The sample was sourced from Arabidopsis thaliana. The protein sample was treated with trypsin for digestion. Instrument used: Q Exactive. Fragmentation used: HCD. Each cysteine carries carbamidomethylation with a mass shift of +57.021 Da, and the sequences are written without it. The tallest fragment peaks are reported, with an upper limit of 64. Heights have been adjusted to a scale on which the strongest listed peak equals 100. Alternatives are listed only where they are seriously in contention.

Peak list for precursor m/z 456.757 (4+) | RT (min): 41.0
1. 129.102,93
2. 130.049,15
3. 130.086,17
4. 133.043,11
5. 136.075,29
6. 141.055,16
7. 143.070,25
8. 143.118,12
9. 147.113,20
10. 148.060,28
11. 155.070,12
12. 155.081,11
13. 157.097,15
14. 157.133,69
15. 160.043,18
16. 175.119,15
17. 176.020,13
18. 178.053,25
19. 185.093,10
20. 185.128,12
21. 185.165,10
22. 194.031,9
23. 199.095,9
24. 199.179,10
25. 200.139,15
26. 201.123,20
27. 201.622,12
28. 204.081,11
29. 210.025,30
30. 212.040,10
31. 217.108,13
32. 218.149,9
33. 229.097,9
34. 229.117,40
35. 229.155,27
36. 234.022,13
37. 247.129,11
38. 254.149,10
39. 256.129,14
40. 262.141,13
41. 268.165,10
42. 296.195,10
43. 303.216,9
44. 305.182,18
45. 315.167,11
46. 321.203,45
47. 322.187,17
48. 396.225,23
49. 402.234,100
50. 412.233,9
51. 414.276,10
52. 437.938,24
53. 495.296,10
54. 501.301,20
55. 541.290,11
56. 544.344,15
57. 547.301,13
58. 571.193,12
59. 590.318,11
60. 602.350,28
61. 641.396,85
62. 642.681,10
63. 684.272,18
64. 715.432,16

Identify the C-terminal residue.
Lysine (K).

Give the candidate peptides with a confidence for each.
ALCADHSIKLLTVPSAK
Assignment confidence: 99%

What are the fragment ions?
147.113 -> y1 | 218.149 -> y2 | 305.182 -> y3 | 402.234 -> y4 | 201.622 -> y4^2 | 501.301 -> y5 | 602.350 -> y6 | 715.432 -> y7 | 547.301 -> y15^3 | 185.128 -> b2 | 129.102 -> y1-18 | 130.086 -> y1-17 | 200.139 -> y2-18 | 201.123 -> y2-17 | 157.133 -> a2 | 256.129 -> int PSA | 133.043 -> imm. C(cam)